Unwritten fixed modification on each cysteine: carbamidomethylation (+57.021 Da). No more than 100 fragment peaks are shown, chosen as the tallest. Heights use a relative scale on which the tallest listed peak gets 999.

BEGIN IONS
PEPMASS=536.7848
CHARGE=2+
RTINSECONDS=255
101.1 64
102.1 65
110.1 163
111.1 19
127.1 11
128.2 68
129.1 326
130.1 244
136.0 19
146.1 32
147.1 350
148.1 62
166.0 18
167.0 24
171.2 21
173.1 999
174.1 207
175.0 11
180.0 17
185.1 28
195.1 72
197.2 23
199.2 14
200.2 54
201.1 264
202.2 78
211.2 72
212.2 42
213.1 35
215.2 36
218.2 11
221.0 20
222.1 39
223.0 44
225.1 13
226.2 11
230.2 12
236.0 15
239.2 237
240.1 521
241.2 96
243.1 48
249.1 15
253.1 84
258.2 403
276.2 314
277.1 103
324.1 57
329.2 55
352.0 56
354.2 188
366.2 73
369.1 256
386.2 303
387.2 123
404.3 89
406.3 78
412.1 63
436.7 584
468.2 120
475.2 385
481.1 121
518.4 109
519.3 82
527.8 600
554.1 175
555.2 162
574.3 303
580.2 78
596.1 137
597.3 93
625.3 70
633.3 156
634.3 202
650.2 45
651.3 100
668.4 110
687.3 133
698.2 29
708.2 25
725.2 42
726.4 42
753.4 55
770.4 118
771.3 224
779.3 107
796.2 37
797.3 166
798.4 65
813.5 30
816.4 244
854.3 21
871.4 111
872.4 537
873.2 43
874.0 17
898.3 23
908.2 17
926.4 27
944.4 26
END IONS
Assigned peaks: 101.1 a1 | 129.1 y1-H2O | 147.1 y1 | 239.2 b2-H2O | 240.1 b2-NH3 | 258.2 y2-H2O | 276.2 y2 | 369.1 b3-NH3 | 386.2 b3 | 404.3 y3 | 475.2 y4 | 481.1 b4-H2O | 527.8 prec-H2O 2+ | 574.3 y5 | 580.2 b5-H2O | 651.3 b6-H2O | 687.3 y6 | 779.3 b7-H2O | 797.3 b7 | 816.4 y7 | 926.4 b8 | 944.4 y8
First choice: QQEIVAQEK
Confidence: 0.99
Also possible: none close
Calculated mass: 1071.5560 Da; Matched intensity: 41%; Bond coverage: 8 of 8; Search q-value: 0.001; Residues whose order the peaks leave open: none

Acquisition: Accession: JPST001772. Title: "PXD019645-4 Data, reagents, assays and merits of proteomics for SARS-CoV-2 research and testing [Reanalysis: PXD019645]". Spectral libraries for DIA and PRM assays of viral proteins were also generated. Peptides were produced with trypsin as the protease. Spectra were acquired on Orbitrap Fusion Lumos. Expect fragment mass errors of up to 0.5 m/z.